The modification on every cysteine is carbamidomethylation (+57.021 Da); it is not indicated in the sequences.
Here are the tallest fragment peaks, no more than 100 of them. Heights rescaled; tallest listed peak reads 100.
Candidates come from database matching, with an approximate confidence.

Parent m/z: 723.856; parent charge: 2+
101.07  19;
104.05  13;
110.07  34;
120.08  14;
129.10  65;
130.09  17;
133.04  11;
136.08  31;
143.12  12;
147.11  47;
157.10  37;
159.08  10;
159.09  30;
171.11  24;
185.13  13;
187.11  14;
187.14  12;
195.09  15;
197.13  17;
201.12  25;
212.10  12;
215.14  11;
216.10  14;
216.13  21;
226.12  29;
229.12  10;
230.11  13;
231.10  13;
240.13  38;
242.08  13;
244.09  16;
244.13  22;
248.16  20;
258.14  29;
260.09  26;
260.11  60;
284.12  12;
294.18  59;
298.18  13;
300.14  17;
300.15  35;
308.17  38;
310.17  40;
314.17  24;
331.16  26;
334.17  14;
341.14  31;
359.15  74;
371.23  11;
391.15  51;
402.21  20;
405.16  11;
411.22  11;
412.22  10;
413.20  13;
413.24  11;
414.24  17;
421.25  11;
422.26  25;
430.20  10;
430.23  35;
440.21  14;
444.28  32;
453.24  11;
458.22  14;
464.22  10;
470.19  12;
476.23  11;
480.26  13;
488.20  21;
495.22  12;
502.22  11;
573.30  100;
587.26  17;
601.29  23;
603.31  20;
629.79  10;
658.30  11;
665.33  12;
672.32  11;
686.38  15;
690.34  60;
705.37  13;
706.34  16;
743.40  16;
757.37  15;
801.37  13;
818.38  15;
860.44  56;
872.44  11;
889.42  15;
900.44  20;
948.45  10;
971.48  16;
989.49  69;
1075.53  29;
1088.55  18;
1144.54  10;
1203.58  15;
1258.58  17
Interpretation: VGSDVEGISKGDNVA - very high
Molecular formula: C59H99N17O25 | Calculated mass: 1445.6998 Da | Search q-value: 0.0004 | Measured neutral mass: 1445.697 Da | Cleavage: one end was not made by the enzyme
Identified fragments: 129.10: a2, 157.10: b2, 171.11: y2-H2O, 216.13: a3, 226.12: b3-H2O, 240.13: internal-GIS-H2O, 242.08: internal-GSD-H2O, 244.13: b3, 258.14: internal-GIS, 260.09: internal-GSD, 300.15: internal-EGI, 331.16: a4, 341.14: b4-H2O, 359.15: b4, 402.21: y8^2, 430.23: a5, 440.21: b5-H2O, 458.22: b5, 587.26: b6, 603.31: y6, 629.79: b13^2, 672.32: y7-H2O, 690.34: y7, 757.37: b8, 860.44: y9, 971.48: y10-H2O, 989.49: y10, 1088.55: y11, 1144.54: b12, 1203.58: y12, 1258.58: b13

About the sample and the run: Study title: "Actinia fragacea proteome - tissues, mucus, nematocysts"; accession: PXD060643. The sample was obtained from Actinia fragacea. Conditions of this sample: extract: SDT buffer protein extract, trypsin digest. Proteins were cut into peptides with trypsin. The data come from Q Exactive HF.